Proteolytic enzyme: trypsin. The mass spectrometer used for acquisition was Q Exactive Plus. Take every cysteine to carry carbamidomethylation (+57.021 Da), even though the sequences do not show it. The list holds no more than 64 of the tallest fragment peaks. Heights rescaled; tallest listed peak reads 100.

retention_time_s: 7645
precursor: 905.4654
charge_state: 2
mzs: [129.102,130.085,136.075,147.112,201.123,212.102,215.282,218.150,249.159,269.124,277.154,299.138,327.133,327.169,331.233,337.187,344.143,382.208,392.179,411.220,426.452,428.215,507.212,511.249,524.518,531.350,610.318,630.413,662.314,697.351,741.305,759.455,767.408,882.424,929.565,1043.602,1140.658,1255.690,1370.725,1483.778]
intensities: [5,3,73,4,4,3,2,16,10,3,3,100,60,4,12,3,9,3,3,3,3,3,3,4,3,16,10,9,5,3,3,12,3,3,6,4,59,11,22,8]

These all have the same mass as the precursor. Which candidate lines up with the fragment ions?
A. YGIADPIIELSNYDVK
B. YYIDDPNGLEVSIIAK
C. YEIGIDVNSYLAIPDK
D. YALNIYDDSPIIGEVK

B, that is, YYIDDPNGLEVSIIAK. Count of matched b and y ions: 1 for A, 13 for B, 1 for C and 1 for D.

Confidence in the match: firm, 99%
Identified fragments: 129.102 -> y1-H2O, 130.085 -> y1-NH3, 136.075 -> imm Y, 147.112 -> y1, 201.123 -> y2-NH3, 212.102 -> internal-PN, 218.150 -> y2, 249.159 -> internal-YI-CO, 269.124 -> internal-PNG, 277.154 -> internal-YI, 299.138 -> a2, 327.133 -> b2, 331.233 -> y3, 344.143 -> internal-IDD, 382.208 -> internal-PNGL, 392.179 -> internal-YID, 511.249 -> internal-PNGLE, 531.350 -> y5, 610.318 -> internal-PNGLEV, 630.413 -> y6, 759.455 -> y7, 929.565 -> y9, 1043.602 -> y10, 1140.658 -> y11, 1255.690 -> y12, 1370.725 -> y13, 1483.778 -> y14